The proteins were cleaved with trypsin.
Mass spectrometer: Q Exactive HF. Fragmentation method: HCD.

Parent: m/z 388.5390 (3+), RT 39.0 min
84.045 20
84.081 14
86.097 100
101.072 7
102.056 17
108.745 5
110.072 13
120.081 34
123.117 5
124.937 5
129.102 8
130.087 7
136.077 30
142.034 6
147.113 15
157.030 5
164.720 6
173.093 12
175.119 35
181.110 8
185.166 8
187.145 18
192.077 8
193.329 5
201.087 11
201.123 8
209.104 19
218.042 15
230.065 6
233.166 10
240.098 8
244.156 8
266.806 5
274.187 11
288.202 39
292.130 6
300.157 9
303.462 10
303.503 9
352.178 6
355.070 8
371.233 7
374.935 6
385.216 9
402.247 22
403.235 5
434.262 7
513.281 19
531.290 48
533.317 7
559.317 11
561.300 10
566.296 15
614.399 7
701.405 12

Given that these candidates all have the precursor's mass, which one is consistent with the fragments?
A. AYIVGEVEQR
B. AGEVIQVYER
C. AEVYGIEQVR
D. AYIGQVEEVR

The answer is C.

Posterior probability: 0.99
Assignments: 84.05 (imm E-H2O), 86.10 (imm L/I), 101.07 (imm Q), 102.06 (imm E), 136.08 (imm Y), 173.09 (a2), 175.12 (y1), 201.09 (b2), 274.19 (y2), 300.16 (b3), 385.22 (y3-NH3), 402.25 (y3), 513.28 (y4-H2O), 531.29 (y4)